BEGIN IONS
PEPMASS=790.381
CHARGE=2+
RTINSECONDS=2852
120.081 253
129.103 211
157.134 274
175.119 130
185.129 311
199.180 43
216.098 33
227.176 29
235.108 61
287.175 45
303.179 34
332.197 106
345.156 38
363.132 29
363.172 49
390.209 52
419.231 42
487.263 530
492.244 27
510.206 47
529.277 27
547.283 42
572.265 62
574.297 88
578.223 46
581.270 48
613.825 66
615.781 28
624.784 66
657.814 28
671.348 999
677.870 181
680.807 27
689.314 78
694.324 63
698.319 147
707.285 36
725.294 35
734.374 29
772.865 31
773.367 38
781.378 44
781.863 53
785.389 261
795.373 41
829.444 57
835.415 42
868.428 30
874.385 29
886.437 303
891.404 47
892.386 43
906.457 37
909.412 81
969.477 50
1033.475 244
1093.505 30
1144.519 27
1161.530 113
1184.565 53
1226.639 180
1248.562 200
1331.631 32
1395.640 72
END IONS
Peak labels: y6 = 671.35, y4 = 487.26, b2 = 185.13, y8 = 886.44, a2 = 157.13, y7 = 785.39, imm. F = 120.08, y9 = 1033.48, y11 = 1248.56, y12++ = 698.32, y1 = 175.12, y10 = 1161.53, b3 = 332.20, y5 = 574.30, b8 = 909.41, y12-H2O++ = 689.31, y12 = 1395.64, y11++ = 624.78, b6 = 694.32, y10-H2O++ = 572.27, internal-FS = 235.11, p-NH3++ = 781.86, y11-CH4SO = 1184.57, y3 = 390.21, y9-CH4SO = 969.48, y10++ = 581.27, internal-FSQM(ox) = 510.21, b8-H2O = 891.40, p-H2O++ = 781.38, b8-NH3 = 892.39, b4 = 419.23, b5 = 547.28, b7 = 795.37, y2 = 303.18, internal-SQ = 216.10, y12-CH4SO = 1331.63, b10 = 1093.51, y8-H2O = 868.43, internal-SQM(ox) = 363.13, y11-H2O++ = 615.78, y10-NH3 = 1144.52, b5-H2O = 529.28
Possible sequences:
1. AIFSQM(ox)TNPSPSQR: 0.99
Elemental formula: C66H106N20O23S | Bond coverage: 12 of 13 | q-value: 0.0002 | Protein: Vab-10 (WBGene00097822, A0A2A6BT21) | Protein positions: 1646-1659 | Protein's organism: Pristionchus pacificus | Observed mass: 1578.747 Da | Order not fixed by the main ion series: A1-I2

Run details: The study's record names Caenorhabditis briggsae and Pristionchus pacificus. Conditions of this sample: material: whole animals (gravid adults); genotype: wild type; treatment: IgG control (rabbit IgG); time: adult; extract: immunoprecipitation. Enzymatic digestion was performed using trypsin. The spectra come from Q Exactive Plus, and fragmentation was by HCD.